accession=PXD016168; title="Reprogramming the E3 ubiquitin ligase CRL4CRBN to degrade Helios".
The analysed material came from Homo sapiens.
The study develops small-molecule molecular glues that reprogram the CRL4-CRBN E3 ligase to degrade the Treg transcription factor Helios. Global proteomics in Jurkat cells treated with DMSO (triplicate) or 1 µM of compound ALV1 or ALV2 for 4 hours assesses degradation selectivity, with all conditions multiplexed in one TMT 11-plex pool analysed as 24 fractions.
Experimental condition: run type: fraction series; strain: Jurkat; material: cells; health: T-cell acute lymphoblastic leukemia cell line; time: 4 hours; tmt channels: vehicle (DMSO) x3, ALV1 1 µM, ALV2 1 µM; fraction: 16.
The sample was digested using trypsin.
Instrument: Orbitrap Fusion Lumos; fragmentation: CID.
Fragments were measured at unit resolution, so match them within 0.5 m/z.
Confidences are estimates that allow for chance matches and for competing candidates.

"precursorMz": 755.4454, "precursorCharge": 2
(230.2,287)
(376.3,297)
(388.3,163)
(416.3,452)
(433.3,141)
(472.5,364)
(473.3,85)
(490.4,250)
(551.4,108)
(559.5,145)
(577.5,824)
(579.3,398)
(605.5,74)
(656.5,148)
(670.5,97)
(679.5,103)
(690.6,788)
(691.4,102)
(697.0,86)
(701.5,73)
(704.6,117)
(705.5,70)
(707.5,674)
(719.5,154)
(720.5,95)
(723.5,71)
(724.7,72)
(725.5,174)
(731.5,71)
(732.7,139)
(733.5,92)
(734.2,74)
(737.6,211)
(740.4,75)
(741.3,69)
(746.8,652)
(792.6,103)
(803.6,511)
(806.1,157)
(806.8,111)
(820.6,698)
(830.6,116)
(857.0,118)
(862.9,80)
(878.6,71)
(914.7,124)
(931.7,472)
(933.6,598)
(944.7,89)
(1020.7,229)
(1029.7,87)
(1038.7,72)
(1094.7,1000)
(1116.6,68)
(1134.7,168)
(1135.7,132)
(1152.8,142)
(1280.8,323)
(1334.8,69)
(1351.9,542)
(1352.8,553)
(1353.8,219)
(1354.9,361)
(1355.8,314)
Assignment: [TMT6plex]-WYQLLSNK[TMT6plex]
ID confidence: 99%
Protein match: Centrosomal protein of 120 kDa (CEP120, Q8N960)
Precursor neutral mass: 1508.876 Da
Matched peaks:
(230.2,287) <unassigned>
(376.3,297) <y_1>
(388.3,163) <a_1>
(416.3,452) <b_1>
(433.3,141) <unassigned>
(472.5,364) <y_2-H2O>
(473.3,85) <y_2-H2O+i>
(490.4,250) <y_2>
(551.4,108) <a_2>
(559.5,145) <y_3-H2O>
(577.5,824) <y_3>
(579.3,398) <b_2>
(605.5,74) <unassigned>
(656.5,148) <unassigned>
(670.5,97) <unassigned>
(679.5,103) <a_3>
(690.6,788) <y_4>
(691.4,102) <y_4+i>
(697.0,86) <unassigned>
(701.5,73) <unassigned>
(704.6,117) <unassigned>
(705.5,70) <unassigned>
(707.5,674) <b_3>
(719.5,154) <unassigned>
(720.5,95) <unassigned>
(723.5,71) <unassigned>
(724.7,72) <unassigned>
(725.5,174) <unassigned>
(731.5,71) <unassigned>
(732.7,139) <unassigned>
(733.5,92) <unassigned>
(734.2,74) <unassigned>
(737.6,211) <unassigned>
(740.4,75) <unassigned>
(741.3,69) <unassigned>
(746.8,652) <p-H2O²⁺>
(792.6,103) <unassigned>
(803.6,511) <y_5>
(806.1,157) <unassigned>
(806.8,111) <unassigned>
(820.6,698) <b_4>
(830.6,116) <unassigned>
(857.0,118) <unassigned>
(862.9,80) <unassigned>
(878.6,71) <unassigned>
(914.7,124) <y_6-NH3>
(931.7,472) <y_6>
(933.6,598) <b_5>
(944.7,89) <unassigned>
(1020.7,229) <b_6>
(1029.7,87) <unassigned>
(1038.7,72) <unassigned>
(1094.7,1000) <y_7>
(1116.6,68) <b_7-H2O>
(1134.7,168) <b_7>
(1135.7,132) <b_7+i>
(1152.8,142) <unassigned>
(1280.8,323) <unassigned>
(1334.8,69) <unassigned>
(1351.9,542) <unassigned>
(1352.8,553) <unassigned>
(1353.8,219) <unassigned>
(1354.9,361) <unassigned>
(1355.8,314) <unassigned>